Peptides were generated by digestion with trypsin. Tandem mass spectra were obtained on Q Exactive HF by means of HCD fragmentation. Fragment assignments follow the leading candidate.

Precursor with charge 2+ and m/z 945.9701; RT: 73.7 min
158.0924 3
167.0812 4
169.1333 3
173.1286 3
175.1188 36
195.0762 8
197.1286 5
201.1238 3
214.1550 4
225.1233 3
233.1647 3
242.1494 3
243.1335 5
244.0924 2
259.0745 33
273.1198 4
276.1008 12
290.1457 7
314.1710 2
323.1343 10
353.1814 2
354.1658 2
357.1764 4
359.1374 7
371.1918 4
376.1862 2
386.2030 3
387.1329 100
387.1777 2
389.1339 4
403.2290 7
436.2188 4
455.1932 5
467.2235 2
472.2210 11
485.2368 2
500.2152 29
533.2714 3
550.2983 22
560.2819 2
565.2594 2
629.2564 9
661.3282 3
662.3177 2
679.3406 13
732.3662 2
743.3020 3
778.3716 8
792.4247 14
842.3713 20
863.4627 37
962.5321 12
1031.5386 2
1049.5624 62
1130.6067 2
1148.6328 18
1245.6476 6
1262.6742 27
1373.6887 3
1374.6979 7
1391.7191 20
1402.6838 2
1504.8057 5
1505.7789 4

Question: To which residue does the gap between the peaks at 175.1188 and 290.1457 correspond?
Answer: Spacing 115.0269 -> aspartate (D), residue mass 115.0269.

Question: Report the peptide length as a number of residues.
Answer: Peptide length = 16 residues.

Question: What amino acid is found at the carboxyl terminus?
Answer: R, arginine.

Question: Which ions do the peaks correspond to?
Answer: y1 (175.1188), y2 (290.1457), y3 (403.2290), y4 (550.2983), y5 (679.3406), y6 (792.4247), y7 (863.4627), y8 (962.5321), y9 (1049.5624), y10 (1148.6328), y11 (1262.6742), y12 (1391.7191), y13 (1504.8057), b2 (259.0745), b3 (387.1329), b4 (500.2152), b5 (629.2564), b6 (743.3020), b7 (842.3713), y1-17 (158.0924), y2-17 (273.1198), y3-17 (386.2030), y4-17 (533.2714), y5-18 (661.3282), y5-17 (662.3177), y11-17 (1245.6476), y12-17 (1374.6979), b2-64 (195.0762), b3-64 (323.1343), b4-64 (436.2188), b5-64 (565.2594), b7-64 (778.3716), a3 (359.1374), a4 (472.2210), internal QL-28 (214.1550), internal LE-18 (225.1233), internal QL (242.1494), internal LE (243.1335), internal EN (244.0924), internal M(ox)Q (276.1008), internal ALE (314.1710), internal QLE-18 (353.1814), internal LEN (357.1764), internal QLE (371.1918), internal FLD (376.1862), internal QLEN (485.2368)

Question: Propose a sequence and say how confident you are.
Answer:
1. (pyro)-QM(ox)QLENVSVALEFLDR: 0.99

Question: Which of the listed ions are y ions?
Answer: y1, y2, y3, y4, y5, y6, y7, y8, y9, y10, y11, y12 and y13.

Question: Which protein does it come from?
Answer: Filamin-A (FLNA, P21333), residues 101 to 116; the same sequence is also encoded elsewhere (other genes: 1).